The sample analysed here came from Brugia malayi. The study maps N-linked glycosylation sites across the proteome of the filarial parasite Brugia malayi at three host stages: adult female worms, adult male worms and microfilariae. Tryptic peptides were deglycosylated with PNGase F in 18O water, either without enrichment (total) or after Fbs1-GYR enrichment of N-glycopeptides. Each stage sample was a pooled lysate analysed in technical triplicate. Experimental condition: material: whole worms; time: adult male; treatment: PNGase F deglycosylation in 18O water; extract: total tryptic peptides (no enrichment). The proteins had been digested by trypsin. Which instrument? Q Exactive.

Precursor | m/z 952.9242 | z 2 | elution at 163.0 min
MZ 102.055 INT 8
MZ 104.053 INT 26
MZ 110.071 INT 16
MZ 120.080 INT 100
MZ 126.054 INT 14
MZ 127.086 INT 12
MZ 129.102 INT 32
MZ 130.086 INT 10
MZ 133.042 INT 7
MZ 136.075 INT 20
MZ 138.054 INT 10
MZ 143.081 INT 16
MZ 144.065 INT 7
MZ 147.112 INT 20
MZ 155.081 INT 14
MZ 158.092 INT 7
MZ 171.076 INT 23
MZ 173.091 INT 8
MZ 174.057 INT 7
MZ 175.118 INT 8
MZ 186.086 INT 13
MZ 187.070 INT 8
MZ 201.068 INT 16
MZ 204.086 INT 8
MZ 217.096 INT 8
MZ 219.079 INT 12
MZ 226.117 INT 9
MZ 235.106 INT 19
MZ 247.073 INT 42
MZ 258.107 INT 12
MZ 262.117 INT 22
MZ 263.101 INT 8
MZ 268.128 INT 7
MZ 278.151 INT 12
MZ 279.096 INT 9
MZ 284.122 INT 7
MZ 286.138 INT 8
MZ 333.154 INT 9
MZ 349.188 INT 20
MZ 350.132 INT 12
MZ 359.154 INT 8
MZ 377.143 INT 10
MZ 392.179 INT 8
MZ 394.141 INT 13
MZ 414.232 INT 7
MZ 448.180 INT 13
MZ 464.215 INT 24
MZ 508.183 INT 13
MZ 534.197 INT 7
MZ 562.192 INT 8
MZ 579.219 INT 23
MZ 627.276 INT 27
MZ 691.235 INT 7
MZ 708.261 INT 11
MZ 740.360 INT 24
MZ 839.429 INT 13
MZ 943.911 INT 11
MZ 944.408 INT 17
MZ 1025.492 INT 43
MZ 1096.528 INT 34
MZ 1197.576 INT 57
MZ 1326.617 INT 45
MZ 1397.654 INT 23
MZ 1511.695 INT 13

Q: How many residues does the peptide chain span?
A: 17 amino acid residues.

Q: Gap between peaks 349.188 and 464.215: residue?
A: That is a gap of 115.027, so it matches aspartate (D) (residue mass 115.027).

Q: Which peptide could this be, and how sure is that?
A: MDFNAETAADVLYDAMK, confident

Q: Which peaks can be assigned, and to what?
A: 120.080 is immonium F, 1197.576 is y11, 1326.617 is y12, 1025.492 is y9, 247.073 is b2, 1096.528 is y10, 129.102 is y1-H2O, 627.276 is y5, 104.053 is immonium M, 464.215 is y4, 740.360 is y6, 1397.654 is y13, 579.219 is b5, 262.117 is int FN, 147.112 is y1, 136.075 is immonium Y, 349.188 is y3, 235.106 is int DF-CO, 944.408 is precursor-NH3(2+), 143.081 is int AA, 155.081 is int TA-H2O, 186.086 is int NA, 394.141 is b3, 1511.695 is y14, 508.183 is b4, 839.429 is y7, 448.180 is int DFNA, 219.079 is a2, 278.151 is y2, 350.132 is int YDA, 258.107 is int AAD, 708.261 is b6, 943.911 is precursor-H2O(2+), 377.143 is int DFN, 130.086 is y1-NH3, 279.096 is int YD, 333.154 is int FNA, 359.154 is int TAAD, 173.091 is int TA, 286.138 is int ADV, 263.101 is int DF, 562.192 is b5-NH3, 392.179 is int LYD, 102.055 is immonium E, 187.070 is int AD, 158.092 is int NA-CO, 691.235 is b6-NH3

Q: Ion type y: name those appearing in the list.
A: y1, y2, y3, y4, y5, y6, y7, y9, y10, y11, y12, y13 and y14.

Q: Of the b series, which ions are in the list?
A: b2, b3, b4, b5 and b6.

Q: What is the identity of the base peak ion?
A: m/z 120.080 is due to immonium F, that is, the immonium ion of phenylalanine.